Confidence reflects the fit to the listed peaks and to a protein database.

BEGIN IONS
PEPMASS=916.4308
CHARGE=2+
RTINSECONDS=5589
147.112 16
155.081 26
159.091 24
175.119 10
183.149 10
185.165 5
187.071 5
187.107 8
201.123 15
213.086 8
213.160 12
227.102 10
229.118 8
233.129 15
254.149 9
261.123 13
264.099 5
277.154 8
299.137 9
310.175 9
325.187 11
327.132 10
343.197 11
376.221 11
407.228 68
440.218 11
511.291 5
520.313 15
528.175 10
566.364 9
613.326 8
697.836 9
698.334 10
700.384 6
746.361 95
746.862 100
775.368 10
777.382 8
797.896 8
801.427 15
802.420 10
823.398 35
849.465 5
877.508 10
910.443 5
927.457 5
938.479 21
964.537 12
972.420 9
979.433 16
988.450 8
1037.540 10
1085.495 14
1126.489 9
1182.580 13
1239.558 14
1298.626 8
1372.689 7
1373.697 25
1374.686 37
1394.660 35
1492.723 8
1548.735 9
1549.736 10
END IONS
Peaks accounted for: y1 +K (147.112), y2 +Y (310.175), y3 +P (407.228), y4 +L (520.313), y7 +PLF (877.508), y8 +S (964.537), y10 +CD (1182.580), y12 +PD (1394.660), y12²⁺ (697.836), y13²⁺ +P (746.361), y14 +G (1548.735), y15²⁺ +P (823.398), b2 +GE (187.071), int PPDCD (528.175), y12²⁺ M+1 (698.334), y13²⁺ M+1 (746.862), y14 M+1 (1549.736)
Proposed peptides:
  GEPGPPDCDSPLFLPYK (prob. 0.99)
Modified residues: none | Matched intensity: 47% | Cleavages seen: 11 of 16 | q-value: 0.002 | Neutral mass: 1830.847 Da | Residues the ladder does not order: G1-E2, P6-D7, C8-D9, P11-F13

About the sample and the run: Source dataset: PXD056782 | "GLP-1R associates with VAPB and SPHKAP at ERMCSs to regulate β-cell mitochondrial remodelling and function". Organism(s): Rattus norvegicus. Enzyme: trypsin. Fragmentation by HCD; spectra measured on Q Exactive.